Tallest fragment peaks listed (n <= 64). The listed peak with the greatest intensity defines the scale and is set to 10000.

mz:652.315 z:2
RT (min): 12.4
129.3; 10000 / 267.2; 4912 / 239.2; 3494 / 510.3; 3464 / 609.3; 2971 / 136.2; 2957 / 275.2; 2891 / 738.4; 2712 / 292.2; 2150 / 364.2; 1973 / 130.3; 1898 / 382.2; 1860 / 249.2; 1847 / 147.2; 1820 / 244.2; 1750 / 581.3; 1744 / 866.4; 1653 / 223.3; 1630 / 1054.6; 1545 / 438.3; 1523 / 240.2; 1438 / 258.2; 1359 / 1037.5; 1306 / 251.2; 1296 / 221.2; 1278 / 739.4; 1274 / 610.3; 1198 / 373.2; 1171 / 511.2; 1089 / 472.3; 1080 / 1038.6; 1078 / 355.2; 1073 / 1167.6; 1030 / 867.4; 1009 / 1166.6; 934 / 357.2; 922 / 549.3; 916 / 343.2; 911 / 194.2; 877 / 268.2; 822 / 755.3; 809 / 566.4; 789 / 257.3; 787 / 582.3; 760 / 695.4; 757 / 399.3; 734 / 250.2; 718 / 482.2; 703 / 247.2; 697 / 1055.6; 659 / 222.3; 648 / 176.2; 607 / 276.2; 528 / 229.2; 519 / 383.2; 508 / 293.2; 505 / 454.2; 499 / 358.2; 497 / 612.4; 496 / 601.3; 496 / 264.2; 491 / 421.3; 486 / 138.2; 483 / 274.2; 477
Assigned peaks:
ion	m/z
y1-H2O or y2-H2O^2	129.3
imm(Y)	136.2
y1	147.2
a2	239.2
b2-H2O	249.2
y2-H2O	257.3
y2-NH3	258.2
b2	267.2
y2	275.2
b3-H2O	364.2
b3	382.2
b3+i	383.2
y3-NH3	421.3
y3	438.3
a4	482.2
b4	510.3
b4+i	511.2
y4-NH3	549.3
y4	566.4
a5	581.3
b5	609.3
b5+i	610.3
y5	695.4
b6	738.4
b6+i	739.4
b7	866.4
b7+i	867.4
y8	1037.5
y8+i	1038.6
y9	1166.6
Candidates:
* HEDQVEQYKK 0.99
Modifications: none
Elemental formula: C56H86N16O20
Monoisotopic mass: 1302.6204 Da
Taxon: Homo sapiens
Precursor neutral mass: 1302.615 Da
Cleavage: one end was not made by the enzyme

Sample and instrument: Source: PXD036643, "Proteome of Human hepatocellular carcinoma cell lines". Species: Homo sapiens. Sample details: run type: fraction series; strain: HCCLM3; material: cultured cells; health: hepatocellular carcinoma; medium: DMEM with 10% fetal bovine serum; extract: whole-cell lysate tryptic peptides, high-pH reversed-phase fractionated; fraction: 1. Protease used: trypsin. The mass spectrometer used was Q Exactive HF, with HCD as the fragmentation method. The fragment scans are low resolution (about ±0.5 m/z).